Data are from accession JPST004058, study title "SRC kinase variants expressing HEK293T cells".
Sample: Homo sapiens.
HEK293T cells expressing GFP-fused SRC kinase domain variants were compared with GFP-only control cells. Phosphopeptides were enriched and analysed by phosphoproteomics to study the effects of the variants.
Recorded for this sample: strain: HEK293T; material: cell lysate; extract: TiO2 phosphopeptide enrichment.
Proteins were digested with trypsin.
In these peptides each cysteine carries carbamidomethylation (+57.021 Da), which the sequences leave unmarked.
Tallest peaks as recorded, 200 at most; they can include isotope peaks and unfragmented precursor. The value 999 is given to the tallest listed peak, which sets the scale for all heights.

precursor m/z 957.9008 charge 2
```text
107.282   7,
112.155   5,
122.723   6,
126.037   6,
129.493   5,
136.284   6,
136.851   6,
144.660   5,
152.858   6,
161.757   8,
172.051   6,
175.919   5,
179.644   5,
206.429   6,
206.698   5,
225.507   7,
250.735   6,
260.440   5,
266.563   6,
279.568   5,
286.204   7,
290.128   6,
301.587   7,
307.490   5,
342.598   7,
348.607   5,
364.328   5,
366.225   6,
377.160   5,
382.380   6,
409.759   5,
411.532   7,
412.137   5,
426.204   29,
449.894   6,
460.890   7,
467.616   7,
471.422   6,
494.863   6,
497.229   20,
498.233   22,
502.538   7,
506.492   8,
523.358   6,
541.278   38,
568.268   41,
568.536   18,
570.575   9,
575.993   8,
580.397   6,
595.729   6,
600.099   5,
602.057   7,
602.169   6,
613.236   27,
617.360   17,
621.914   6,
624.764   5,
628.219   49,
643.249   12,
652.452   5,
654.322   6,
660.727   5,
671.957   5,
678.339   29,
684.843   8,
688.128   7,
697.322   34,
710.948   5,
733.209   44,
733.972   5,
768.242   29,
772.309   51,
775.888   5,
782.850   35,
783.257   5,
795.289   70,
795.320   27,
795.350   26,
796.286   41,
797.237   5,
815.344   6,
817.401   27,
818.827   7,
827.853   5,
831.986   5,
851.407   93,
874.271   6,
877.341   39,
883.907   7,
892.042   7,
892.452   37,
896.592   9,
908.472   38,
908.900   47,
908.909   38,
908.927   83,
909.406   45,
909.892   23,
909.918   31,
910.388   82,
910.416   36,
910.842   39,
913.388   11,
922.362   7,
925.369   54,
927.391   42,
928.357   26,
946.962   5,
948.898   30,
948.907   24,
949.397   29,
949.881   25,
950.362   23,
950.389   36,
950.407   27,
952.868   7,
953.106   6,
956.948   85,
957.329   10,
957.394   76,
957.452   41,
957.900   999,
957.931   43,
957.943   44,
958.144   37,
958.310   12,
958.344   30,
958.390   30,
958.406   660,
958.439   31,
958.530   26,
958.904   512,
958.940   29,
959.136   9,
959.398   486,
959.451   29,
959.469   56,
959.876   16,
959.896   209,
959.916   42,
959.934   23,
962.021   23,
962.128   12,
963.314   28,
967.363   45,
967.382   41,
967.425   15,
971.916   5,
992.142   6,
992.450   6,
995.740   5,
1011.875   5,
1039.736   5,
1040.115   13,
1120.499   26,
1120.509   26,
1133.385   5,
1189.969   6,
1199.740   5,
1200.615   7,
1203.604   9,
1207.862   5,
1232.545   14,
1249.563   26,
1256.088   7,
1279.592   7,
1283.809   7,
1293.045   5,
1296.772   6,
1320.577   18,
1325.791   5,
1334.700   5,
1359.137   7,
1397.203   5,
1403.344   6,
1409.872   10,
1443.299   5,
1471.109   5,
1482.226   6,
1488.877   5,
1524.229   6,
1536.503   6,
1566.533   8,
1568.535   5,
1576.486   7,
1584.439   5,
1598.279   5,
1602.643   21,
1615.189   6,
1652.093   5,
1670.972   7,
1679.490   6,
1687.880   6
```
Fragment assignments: 851.407 = y8 | 1120.509 = y11 +PGD | 1320.577 = y13 +AE | 795.289 = b8 | 497.229 = b6-H3PO4 | 568.268 = b7-H3PO4 | 908.909 = p-H3PO4(2+) | 948.898 = p-H2O(2+) | 957.900 = p(2+) | 796.286 = b8 iso1 | 909.406 = p-H3PO4(2+) iso1 | 949.397 = p-H2O(2+) iso1
Top hit: AGLES[+79.9663]GAEPGDGDSDTTKK
Probability: 60%
Precursor neutral mass: 1913.787 Da